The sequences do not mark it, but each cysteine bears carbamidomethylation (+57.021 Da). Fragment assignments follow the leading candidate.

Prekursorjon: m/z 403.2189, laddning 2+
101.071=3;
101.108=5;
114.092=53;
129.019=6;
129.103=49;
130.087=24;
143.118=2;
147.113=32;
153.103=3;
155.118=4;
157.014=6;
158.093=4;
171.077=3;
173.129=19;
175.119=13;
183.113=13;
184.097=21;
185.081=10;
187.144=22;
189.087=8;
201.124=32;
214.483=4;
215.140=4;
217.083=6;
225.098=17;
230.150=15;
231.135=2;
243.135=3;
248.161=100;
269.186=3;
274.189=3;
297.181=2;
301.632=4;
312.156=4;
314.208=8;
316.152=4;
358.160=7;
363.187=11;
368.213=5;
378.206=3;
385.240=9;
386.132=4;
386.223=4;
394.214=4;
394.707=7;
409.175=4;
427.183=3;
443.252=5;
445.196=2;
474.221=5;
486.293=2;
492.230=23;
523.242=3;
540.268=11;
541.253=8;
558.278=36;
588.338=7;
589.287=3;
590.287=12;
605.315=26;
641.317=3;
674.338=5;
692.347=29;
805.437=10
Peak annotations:
* 147.113 = y1
* 363.187 = y3
* 492.230 = y4
* 605.315 = y5
* 692.347 = y6
* 201.124 = b2
* 314.208 = b3
* 443.252 = b4
* 129.103 = y1-H2O
* 130.087 = y1-NH3
* 474.221 = y4-H2O
* 674.338 = y6-H2O
* 183.113 = b2-H2O
* 641.317 = b6-H2O
* 173.129 = a2
* 394.214 = p-H2O++
* 394.707 = p-NH3++
* 805.437 = p
* 101.108 = immonium K
Proposed sequence: LSIEESK, 95%
Mass error: +0.4 ppm | Neutral mass: 804.423 Da | Termini: one end was not made by the enzyme | Stretches of unproven order: E5-S6

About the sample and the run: Source species: Xenopus laevis. Stage NF60 calvaria cleaned with collagenase/trypsin and dried, chondroitinase-treated, then extracted sequentially with 4 M guanidine (E1) and 0.5 M EDTA (E2). SP3 cleanup and trypsin digestion, reversed-phase nanoLC on UltiMate 3000 with Q Exactive HF-X, HCD. Recorded for this sample: material: calvaria bone (frontoparietal); time: stage NF60 (metamorphic tadpole). Digestion of the proteins employed trypsin. The measurements were made on Q Exactive HF-X. Multiply charged fragments may be listed at their singly charged m/z, since the data were charge-deconvoluted.